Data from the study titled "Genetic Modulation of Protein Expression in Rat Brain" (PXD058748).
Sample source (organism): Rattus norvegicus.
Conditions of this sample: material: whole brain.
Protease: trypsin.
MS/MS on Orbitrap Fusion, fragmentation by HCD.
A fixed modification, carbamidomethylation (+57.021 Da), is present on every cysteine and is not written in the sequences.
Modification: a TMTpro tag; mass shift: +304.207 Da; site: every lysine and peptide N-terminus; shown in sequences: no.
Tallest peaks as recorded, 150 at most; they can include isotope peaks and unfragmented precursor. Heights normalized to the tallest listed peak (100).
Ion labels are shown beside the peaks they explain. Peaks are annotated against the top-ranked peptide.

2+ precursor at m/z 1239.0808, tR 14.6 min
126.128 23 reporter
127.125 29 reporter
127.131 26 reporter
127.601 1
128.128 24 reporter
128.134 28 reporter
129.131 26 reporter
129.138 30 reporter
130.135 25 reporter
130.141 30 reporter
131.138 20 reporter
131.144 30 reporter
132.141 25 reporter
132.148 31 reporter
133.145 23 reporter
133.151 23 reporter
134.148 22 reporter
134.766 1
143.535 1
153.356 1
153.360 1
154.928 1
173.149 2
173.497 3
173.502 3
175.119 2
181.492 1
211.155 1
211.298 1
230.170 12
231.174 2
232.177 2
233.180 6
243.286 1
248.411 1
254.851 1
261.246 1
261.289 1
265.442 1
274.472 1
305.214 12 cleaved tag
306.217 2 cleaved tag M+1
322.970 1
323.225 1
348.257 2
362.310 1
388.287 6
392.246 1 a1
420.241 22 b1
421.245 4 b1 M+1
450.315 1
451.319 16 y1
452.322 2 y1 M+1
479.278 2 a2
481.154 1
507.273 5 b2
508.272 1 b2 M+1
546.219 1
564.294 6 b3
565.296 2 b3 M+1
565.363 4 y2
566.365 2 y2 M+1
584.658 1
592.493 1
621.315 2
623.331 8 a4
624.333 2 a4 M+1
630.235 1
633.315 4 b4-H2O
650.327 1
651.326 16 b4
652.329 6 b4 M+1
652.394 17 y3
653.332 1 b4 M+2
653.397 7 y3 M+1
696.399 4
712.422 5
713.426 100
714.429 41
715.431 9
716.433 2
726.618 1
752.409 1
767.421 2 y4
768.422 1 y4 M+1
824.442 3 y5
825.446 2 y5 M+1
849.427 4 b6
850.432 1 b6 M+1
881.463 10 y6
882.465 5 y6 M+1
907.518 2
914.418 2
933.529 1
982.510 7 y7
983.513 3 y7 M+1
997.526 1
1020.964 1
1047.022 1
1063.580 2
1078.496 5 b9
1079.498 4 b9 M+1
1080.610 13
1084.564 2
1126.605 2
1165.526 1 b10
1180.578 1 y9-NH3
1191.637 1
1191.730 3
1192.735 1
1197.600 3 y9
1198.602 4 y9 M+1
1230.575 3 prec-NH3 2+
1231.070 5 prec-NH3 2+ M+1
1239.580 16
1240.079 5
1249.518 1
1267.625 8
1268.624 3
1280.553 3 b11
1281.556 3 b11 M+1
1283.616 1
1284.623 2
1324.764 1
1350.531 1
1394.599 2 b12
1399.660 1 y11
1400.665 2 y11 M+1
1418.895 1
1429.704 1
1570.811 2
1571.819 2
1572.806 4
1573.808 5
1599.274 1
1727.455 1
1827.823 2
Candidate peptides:
- DSGSPTGGDSDNTTGGDSNK (prob. 0.99)
Formula: C85[13C]14H159N25[15N]4O44; Calculated mass: 2476.1447 Da; Precursor error: +1.0 ppm; Matched intensity: 67%; Bond coverage: 16 of 19; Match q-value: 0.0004; Measured neutral mass: 2476.147 Da; Order not fixed by the main ion series: P5-T6, G7-D9